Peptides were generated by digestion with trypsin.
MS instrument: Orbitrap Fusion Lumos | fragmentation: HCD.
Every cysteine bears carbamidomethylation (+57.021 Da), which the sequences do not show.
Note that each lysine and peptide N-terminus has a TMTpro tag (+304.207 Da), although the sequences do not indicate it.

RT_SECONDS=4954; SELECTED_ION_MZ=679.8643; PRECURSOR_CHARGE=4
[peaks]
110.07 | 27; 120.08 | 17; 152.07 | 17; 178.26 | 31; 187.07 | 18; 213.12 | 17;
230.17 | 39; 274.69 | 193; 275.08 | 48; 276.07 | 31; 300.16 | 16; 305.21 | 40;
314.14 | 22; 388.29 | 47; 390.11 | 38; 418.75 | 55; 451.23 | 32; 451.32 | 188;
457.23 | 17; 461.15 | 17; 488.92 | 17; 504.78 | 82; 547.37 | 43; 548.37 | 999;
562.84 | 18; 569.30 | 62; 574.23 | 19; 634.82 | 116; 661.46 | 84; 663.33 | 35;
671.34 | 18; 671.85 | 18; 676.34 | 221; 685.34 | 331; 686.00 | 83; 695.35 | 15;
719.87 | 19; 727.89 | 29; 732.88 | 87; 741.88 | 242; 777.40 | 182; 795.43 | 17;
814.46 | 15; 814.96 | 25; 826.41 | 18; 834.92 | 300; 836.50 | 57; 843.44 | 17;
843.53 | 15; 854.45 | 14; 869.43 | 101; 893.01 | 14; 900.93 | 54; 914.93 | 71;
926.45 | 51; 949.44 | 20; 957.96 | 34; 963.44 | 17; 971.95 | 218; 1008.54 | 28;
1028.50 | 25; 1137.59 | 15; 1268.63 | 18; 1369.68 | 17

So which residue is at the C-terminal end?
Lysine [K].

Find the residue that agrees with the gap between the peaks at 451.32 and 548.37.
The interval measures 97.05 and matches proline (P), residue mass 97.05.

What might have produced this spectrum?
RFLDGDEMTLADCNLLPK (99%)

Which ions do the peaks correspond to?
120.08 [Imm-F], 187.07 [int. AD], 274.69 [y2^2], 275.08 [int. CN], 276.07 [int. DC], 300.16 [int. LAD], 305.21 [whole tag], 390.11 [int. DCN], 418.75 [b4^2], 451.32 [y1], 461.15 [int. ADCN], 504.78 [b6^2], 548.37 [y2], 569.30 [b7^2], 634.82 [b8^2], 661.46 [y3], 676.34 [b9-H2O^2], 685.34 [b9^2], 732.88 [b10-H2O^2], 741.88 [b10^2], 777.40 [b11^2], 834.92 [b12^2], 836.50 [b4], 914.93 [b13^2], 963.44 [b14-NH3^2], 971.95 [b14^2], 1008.54 [b6], 1028.50 [b15^2], 1137.59 [b7], 1268.63 [b8], 1369.68 [b9]

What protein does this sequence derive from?
Chloride intracellular channel protein 4 (Clic4, Q9QYB1), residues 177 to 194.

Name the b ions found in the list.
b4, b6, b7, b8, b9, b10, b11, b12, b13, b14 and b15.